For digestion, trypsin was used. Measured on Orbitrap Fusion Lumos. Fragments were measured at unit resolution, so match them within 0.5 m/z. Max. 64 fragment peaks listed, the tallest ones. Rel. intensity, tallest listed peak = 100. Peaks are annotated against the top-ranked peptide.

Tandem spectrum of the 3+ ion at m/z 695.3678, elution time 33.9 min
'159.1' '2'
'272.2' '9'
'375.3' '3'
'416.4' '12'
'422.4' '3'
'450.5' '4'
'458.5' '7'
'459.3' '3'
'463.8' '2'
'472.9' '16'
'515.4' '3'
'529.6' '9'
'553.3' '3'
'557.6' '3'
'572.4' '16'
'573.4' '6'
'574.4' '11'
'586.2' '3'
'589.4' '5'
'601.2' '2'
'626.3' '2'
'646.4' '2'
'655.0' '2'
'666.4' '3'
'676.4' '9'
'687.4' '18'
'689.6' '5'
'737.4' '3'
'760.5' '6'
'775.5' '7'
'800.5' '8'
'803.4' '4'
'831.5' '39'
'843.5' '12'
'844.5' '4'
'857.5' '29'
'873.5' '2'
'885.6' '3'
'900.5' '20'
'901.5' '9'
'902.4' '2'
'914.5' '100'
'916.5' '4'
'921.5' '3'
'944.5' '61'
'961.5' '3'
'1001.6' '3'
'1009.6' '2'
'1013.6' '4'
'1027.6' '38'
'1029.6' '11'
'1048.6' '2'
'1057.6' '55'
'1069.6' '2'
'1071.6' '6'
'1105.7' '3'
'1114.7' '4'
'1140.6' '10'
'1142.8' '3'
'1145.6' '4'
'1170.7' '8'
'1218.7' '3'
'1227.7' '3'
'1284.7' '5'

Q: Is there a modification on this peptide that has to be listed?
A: None.

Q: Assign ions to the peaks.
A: y2 (272.2), y5 (572.4), y6 (687.4), y7 (800.5), y8 (857.5), y9 (914.5), y10 (1027.6), y11 (1140.6), y20^3 (676.4), b8 (760.5), b9 (831.5), b9^2 (416.4), b10 (944.5), b10^2 (472.9), b11 (1057.6), b11^2 (529.6), b12 (1170.7), b13 (1227.7), b14 (1284.7), y10-H2O (1009.6), b10-H2O^2 (463.8), a9 (803.4), a11 (1029.6), y5 13C (573.4)

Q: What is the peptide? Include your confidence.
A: GGTRPYGAALLIGGIDNGEPR
Posterior probability: 99%

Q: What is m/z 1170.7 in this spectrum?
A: The annotation at m/z 1170.7 is b12, which stands for the first 12 residues (GGTRPYGAALLI), charge 1+.

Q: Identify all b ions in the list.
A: b8, b9, b10, b11, b12, b13 and b14.

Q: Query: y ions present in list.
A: y2, y5, y6, y7, y8, y9, y10, y11 and y20.